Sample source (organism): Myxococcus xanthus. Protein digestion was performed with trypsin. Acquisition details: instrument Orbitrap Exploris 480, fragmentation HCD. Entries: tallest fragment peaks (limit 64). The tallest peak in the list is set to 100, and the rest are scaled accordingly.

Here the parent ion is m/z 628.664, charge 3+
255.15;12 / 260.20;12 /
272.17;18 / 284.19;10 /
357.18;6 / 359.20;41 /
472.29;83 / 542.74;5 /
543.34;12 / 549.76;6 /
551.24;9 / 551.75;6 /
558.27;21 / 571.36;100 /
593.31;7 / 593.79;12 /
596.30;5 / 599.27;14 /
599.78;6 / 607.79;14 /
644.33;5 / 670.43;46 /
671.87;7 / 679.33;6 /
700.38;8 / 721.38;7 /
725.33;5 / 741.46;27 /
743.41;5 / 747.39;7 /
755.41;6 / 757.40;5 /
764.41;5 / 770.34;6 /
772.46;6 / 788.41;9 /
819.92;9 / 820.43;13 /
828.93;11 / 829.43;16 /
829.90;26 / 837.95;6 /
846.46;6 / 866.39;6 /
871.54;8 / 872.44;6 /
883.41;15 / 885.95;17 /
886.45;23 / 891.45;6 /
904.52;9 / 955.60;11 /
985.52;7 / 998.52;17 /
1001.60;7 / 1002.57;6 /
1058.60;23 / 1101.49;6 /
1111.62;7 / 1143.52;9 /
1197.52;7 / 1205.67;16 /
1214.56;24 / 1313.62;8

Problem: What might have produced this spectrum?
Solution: LNEQGHFGPYAVVLSPR, almost certain

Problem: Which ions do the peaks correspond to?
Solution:
ion	m/z
y2	272.17
y3	359.20
y4	472.29
y5	571.36
y6	670.43
y7	741.46
y8	904.52
y9	1001.60
y10	1058.60
y11	1205.67
y12++	671.87
y13++	700.38
y14++	764.41
y15++	828.93
y16++	885.95
b3	357.18
b6	679.33
b8	883.41
b10	1143.52
b11	1214.56
b11++	607.79
b12	1313.62
y2-NH3	255.15
y14-H2O++	755.41
y15-H2O++	819.92
y15-NH3++	820.43
b8-NH3	866.39
b11-NH3	1197.52
b11-NH3++	599.27
y15++ 13C	829.43
y16++ 13C	886.45